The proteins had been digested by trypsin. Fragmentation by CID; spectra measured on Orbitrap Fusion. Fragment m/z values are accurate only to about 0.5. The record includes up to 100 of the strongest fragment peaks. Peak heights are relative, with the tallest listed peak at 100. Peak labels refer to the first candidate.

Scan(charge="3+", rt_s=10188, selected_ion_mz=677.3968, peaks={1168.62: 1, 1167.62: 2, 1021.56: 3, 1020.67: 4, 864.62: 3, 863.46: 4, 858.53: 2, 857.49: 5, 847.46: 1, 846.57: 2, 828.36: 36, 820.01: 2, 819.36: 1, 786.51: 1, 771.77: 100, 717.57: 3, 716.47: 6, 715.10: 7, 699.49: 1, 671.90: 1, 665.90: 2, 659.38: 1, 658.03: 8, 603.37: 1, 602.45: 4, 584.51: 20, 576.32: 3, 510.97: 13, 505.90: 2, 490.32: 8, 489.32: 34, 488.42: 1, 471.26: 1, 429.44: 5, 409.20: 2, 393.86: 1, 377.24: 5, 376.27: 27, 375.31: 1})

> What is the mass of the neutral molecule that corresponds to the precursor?
Multiplying (m/z − 1.00728) by 3 gives a neutral mass of 2029.169 Da.

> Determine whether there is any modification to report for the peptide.
Yes, the peptide is modified: a TMT 6/10/11-plex tag on the N-terminus and a TMT 6/10/11-plex tag on K14.

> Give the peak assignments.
{"y1 +K(tmt)": 376.27, "y2 +L": 489.32, "y3 +L": 602.45, "y4 +N": 716.47, "y5 +F": 863.46, "b4": 576.32, "b7++ +PIA": 429.44, "b8 +Y": 1020.67, "b8++": 510.97, "b9 +F": 1167.62, "b10++ +F": 658.03, "b11++ +N": 715.10, "b12++ +L": 771.77, "b13++ +L": 828.36, "b9++ or y3-H2O": 584.51, "y1 13C": 377.24, "y2 13C": 490.32, "y3 13C": 603.37, "y4 13C": 717.57, "y5 13C": 864.62, "b8 13C": 1021.56, "b9 13C": 1168.62}

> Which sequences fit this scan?
- (tmt)-SSTAPIAYFFNLLK(tmt), near certain

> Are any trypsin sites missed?
None present.

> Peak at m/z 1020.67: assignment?
m/z 1020.67, ion b8, the first 8 residues (SSTAPIAY), charge 1+.

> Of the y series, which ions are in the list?
y1, y2, y3, y4 and y5.